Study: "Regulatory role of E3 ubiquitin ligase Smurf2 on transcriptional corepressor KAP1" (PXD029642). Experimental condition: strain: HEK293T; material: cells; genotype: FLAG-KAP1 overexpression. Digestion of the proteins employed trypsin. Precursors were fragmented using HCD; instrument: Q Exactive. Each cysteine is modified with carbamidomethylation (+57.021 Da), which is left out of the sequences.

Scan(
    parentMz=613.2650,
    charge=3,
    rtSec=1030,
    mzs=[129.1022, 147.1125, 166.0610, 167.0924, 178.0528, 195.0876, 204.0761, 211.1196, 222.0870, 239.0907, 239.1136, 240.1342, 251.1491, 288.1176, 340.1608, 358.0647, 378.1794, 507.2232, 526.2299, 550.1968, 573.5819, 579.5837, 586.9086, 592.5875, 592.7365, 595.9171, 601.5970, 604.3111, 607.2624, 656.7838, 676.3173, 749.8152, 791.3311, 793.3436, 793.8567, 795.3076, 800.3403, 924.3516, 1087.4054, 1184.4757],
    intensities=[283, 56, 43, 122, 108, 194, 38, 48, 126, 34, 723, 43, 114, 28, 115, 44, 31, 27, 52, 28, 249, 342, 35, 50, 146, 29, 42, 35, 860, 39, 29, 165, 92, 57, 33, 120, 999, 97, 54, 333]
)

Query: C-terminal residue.
Lysine, written K.

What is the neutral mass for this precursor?
1836.773 Da; that is (m/z − 1.00728) times 3.

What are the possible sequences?
THTGEKPYECQECAK
Confidence: 99%

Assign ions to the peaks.
800.3403: y13++
607.2624: prec-H2O+++
239.1136: b2
579.5837: y14+++
1184.4757: y9
129.1022: y1-H2O
749.8152: y12++
592.7365: y9++
795.3076: y6
340.1608: b3
924.3516: y7
791.3311: y13-H2O++
147.1125: y1
1087.4054: y8
526.2299: b5
211.1196: a2
656.7838: y10++
378.1794: y3
288.1176: int(TGE)
550.1968: int(PYEC)
507.2232: y4